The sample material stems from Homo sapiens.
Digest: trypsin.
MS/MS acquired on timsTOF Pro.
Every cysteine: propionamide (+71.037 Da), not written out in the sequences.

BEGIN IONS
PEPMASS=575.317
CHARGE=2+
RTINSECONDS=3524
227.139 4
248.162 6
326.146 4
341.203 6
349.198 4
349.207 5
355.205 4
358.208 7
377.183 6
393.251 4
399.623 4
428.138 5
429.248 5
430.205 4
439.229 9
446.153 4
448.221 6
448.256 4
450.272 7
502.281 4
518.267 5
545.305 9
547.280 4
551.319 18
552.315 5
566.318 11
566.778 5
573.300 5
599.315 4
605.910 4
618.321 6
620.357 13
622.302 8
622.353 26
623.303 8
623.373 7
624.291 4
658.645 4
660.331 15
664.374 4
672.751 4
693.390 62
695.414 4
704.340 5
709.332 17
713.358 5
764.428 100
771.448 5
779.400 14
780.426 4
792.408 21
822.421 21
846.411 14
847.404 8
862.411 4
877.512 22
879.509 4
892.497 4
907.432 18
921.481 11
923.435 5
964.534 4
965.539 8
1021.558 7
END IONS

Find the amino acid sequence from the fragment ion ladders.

Given a precursor m/z of 575.317 and a charge of 2+, the neutral mass equals 1148.619 Da.

Beginning at water plus a proton (19.018), read the y ions from the C-terminus:
y? 393.251: +374.233 = an unassigned stretch
y? 450.272: +57.021 = G
y? 551.319: +101.047 = T
y? 622.353: +71.034 = A
y? 693.390: +71.037 = A
y? 764.428: +71.038 = A
y? 877.512: +113.084 = L/I
y? 964.534: +87.022 = S
y? 1021.558: +57.024 = G
The gap from the last y ion to the whole peptide (MH+) is 128.07, which corresponds to possibly Q, or A + G

Result: <128.07>GSLAAATG<374.233>, incomplete where a mass is shown. Read L as L or I.

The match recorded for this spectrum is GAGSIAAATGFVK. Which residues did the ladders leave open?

128.07 = GA (calculated 128.059)
374.233 = FVK (calculated 374.232)
Whole peptide: calculated 1148.619 Da, measured 1148.619.

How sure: high
Peak annotations:
y3	393.251
y4	450.272
y5	551.319
y6	622.353
y7	693.390
y8	764.428
y9	877.512
y10	964.534
y11	1021.558
b8	599.315
y11-H2O 2+	502.281
b6-H2O	439.229
p-H2O 2+	566.318
internal ATGF	377.183